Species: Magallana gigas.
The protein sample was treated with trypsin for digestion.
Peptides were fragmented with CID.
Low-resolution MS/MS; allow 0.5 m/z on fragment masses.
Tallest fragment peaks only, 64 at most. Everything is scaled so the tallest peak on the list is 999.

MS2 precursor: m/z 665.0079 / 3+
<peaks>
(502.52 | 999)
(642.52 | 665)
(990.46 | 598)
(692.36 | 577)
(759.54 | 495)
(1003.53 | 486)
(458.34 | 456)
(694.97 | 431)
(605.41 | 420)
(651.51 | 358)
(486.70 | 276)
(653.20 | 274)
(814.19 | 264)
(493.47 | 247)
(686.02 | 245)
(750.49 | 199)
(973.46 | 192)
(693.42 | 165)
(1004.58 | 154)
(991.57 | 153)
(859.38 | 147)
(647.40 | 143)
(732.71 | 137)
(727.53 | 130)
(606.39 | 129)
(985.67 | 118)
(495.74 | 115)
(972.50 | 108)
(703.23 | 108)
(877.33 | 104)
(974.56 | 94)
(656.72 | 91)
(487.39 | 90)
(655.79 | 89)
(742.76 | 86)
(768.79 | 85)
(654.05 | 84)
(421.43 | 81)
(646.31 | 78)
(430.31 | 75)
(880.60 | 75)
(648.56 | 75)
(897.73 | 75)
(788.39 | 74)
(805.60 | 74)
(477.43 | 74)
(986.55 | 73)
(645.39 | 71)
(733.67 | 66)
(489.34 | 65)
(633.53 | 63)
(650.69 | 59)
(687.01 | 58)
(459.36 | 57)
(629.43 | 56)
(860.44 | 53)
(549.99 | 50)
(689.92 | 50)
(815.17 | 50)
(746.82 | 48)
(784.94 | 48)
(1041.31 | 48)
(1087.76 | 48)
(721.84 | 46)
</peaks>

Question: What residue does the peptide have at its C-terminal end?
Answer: Arginine, R.

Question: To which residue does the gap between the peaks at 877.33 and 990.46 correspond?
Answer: For a gap of 113.13, the match is leucine or isoleucine (L/I), with residue mass 113.08.

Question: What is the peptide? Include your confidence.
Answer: IM[Oxidation]NTLNSSLPTISFPADR [99%]

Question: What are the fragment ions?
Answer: {"458.34": "y4", "605.41": "y5", "692.36": "y6", "805.60": "y7", "1003.53": "y9", "502.52": "y9²⁺", "759.54": "y14²⁺", "877.33": "b8", "990.46": "b9", "495.74": "b9²⁺", "1087.76": "b10", "651.51": "b12²⁺", "694.97": "b13²⁺", "768.79": "b14²⁺", "788.39": "y7-NH3", "493.47": "y9-H2O²⁺", "859.38": "b8-H2O", "972.50": "b9-H2O", "642.52": "b12-H2O²⁺", "686.02": "b13-H2O²⁺", "703.23": "b6 or y13²⁺", "459.36": "y4+i", "606.39": "y5+i", "693.42": "y6+i", "991.57": "b9+i", "1004.58": "y9+i"}

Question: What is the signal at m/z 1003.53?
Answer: That's y9 at m/z 1003.53, in other words the last 9 residues (PTISFPADR), charge 1+.

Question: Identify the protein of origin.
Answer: Protein MIX23 (A0A8W8J305), residues 37 to 54 (not unique: other genes encoding it, 1).

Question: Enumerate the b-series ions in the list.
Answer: b8, b9, b10, b12, b13 and b14.

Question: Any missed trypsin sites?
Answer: No missed cleavages.